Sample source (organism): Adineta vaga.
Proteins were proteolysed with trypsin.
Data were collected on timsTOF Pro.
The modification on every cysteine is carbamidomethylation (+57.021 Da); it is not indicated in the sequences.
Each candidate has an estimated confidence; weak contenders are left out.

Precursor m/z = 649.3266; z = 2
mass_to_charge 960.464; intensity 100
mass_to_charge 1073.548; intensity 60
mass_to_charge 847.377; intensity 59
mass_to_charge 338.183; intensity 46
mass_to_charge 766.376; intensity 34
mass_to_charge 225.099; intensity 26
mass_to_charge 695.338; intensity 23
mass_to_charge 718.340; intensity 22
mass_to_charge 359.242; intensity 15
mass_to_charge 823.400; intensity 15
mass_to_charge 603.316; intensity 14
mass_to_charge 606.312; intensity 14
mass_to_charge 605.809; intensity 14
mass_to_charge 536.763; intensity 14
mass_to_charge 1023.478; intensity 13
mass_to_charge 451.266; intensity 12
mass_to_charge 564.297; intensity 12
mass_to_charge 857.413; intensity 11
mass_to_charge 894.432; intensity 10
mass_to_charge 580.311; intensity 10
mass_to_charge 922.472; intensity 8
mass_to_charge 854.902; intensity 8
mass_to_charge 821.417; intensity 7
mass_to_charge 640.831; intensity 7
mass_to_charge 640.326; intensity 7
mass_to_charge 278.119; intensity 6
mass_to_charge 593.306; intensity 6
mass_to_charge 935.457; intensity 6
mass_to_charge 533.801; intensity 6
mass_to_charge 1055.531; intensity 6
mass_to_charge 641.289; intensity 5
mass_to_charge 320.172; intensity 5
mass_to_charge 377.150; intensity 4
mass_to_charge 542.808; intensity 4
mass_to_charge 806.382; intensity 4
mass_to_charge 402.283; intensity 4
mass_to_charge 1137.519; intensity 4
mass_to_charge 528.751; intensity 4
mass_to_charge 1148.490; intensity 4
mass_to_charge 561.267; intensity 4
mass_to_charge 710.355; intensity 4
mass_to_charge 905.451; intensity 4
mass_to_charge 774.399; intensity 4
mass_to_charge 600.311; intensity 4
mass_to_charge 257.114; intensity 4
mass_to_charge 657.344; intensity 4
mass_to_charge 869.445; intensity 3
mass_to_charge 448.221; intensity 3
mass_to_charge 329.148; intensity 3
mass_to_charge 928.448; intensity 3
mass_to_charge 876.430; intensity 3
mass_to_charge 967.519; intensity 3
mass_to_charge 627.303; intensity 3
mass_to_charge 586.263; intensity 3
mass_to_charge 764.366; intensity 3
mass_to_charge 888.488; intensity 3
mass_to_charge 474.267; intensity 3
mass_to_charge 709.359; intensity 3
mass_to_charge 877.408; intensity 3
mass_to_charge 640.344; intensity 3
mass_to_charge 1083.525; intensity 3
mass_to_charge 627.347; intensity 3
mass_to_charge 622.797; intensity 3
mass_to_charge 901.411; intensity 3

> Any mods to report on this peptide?
Negative.

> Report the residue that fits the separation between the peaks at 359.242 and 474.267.
A difference of 115.025 is observed; it matches aspartate (D), residue mass 115.027.

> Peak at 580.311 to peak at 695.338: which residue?
Observed difference: 115.027. Matching residue: aspartate (D). Residue mass: 115.027.

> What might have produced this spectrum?
SHIIEDEDLAR (prob. 99%)

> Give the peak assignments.
359.242 is y3+ +LAR, 474.267 is y4+ +D, 603.316 is y5+ +E, 718.340 is y6+ +D, 847.377 is y7+ +E, 960.464 is y8+ +I, 1073.548 is y9+ +I, 605.809 is y10++ +H, 225.099 is b2+ +SH, 338.183 is b3+ +I, 451.266 is b4+ +I, 580.311 is b5+ +E, 695.338 is b6+ +D, 1055.531 is y9-H2O+, 320.172 is b3-H2O+, 806.382 is b7-H2O+, 640.326 is prec-H2O++, 606.312 is y10++ M+1, 640.831 is prec-H2O++ M+1